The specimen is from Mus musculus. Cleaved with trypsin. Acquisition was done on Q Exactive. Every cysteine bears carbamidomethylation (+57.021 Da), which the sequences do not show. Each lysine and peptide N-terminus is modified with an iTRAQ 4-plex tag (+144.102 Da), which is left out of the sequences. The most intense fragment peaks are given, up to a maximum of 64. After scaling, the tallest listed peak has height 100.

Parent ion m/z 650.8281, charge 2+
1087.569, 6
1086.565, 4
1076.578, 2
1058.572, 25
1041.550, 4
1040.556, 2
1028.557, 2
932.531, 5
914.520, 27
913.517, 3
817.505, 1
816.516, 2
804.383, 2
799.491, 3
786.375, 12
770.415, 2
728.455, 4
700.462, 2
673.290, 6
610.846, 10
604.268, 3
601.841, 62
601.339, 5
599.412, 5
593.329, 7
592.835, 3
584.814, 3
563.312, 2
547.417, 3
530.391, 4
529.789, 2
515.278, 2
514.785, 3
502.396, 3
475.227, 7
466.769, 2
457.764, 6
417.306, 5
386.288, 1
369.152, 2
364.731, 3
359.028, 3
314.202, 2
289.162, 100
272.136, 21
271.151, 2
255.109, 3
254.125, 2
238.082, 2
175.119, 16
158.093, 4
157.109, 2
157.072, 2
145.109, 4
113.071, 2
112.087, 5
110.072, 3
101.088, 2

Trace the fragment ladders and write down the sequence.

The precursor at m/z 650.8281, charge 2+, has a neutral mass of 1299.642 Da.

y series | from C-terminus | start H2O + H+ (19.018):
y1 175.119: +156.101 = R
y2 289.162: +114.043 = N
y 475.227: +186.065 = tentatively W, or A + D, or E + G, order unknown
y 604.268: +129.041 = E
The whole peptide (MH+) lies 696.38 above the last y ion, matching residues left unassigned

The b ladder begins at 1.007 (a proton) and is read from the N-terminus:
b1 417.306: +416.299 = K(+144.10) with the terminal +144.10
b2 530.391: +113.085 = L/I

From b 530.391, y 604.268 and the neutral mass: 167.00 = S(+79.97)

Result: KLS[Phospho]E[gap 186.065]NR, incomplete where a mass is shown. L = Leu or Ile.

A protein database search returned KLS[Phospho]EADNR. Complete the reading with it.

186.065 Da is AD, whose residues add up to 186.064.
The whole peptide comes to 1299.643 Da, against 1299.642 measured.

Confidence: very high
Fragment ions: 289.162 -> y2, 601.841 -> precursor-H3PO4 2+, 914.520 -> b6-H3PO4, 272.136 -> y2-NH3, 175.119 -> y1, 786.375 -> y7-H3PO4, 475.227 -> y4, 673.290 -> y6-H3PO4, 457.764 -> b6-H3PO4 2+, 417.306 -> b1, 112.087 -> imm(R-NH3), 599.412 -> b3-H3PO4, 145.109 -> intact tag, 728.455 -> b4-H3PO4, 530.391 -> b2, 158.093 -> y1-NH3, 604.268 -> y5, 799.491 -> b5-H3PO4, 502.396 -> a2, 364.731 -> b4-H3PO4 2+, 514.785 -> b7-H3PO4 2+, 1028.557 -> b7-H3PO4, 271.151 -> y2-H2O, 157.109 -> y1-H2O